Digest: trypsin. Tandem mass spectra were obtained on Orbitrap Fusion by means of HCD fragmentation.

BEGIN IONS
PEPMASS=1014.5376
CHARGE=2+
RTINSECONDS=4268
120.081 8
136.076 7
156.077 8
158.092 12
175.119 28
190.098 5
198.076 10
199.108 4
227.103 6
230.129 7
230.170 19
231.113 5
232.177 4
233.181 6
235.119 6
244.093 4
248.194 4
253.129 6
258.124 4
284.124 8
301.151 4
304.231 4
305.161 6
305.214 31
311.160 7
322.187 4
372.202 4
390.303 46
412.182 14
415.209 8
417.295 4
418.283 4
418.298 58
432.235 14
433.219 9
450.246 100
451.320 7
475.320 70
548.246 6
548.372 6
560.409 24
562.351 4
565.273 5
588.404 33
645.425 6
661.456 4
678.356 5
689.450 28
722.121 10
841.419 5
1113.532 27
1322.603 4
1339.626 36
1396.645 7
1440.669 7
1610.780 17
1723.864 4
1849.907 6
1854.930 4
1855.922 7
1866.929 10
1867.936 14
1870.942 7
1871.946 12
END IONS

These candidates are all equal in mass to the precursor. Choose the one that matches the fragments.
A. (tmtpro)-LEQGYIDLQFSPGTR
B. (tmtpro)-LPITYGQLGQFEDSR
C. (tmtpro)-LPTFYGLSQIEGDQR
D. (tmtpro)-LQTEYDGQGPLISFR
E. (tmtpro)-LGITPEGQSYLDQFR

(tmtpro)-LGITPEGQSYLDQFR, option E. The b and y ion matches total 3 for A, 3 for B, 3 for C, 4 for D and 14 for E.

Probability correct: 0.99
Assignments:
m/z 120.081: F immonium
m/z 136.076: Y immonium
m/z 158.092: y1-NH3+
m/z 175.119: y1+
m/z 199.108: internal TP
m/z 227.103: internal PE
m/z 244.093: internal DQ
m/z 284.124: internal PEG
m/z 305.161: y2-NH3+
m/z 305.214: tag ion
m/z 322.187: y2+
m/z 390.303: a1+
m/z 412.182: internal PEGQ
m/z 418.298: b1+
m/z 432.235: y3-H2O+
m/z 433.219: y3-NH3+
m/z 450.246: y3+
m/z 475.320: b2+
m/z 548.246: y4-NH3+
m/z 560.409: a3+
m/z 565.273: y4+
m/z 588.404: b3+
m/z 661.456: a4+
m/z 678.356: y5+
m/z 689.450: b4+
m/z 841.419: y6+
m/z 1113.532: y9+
m/z 1322.603: y11-NH3+
m/z 1339.626: y11+
m/z 1440.669: y12+
m/z 1610.780: y14+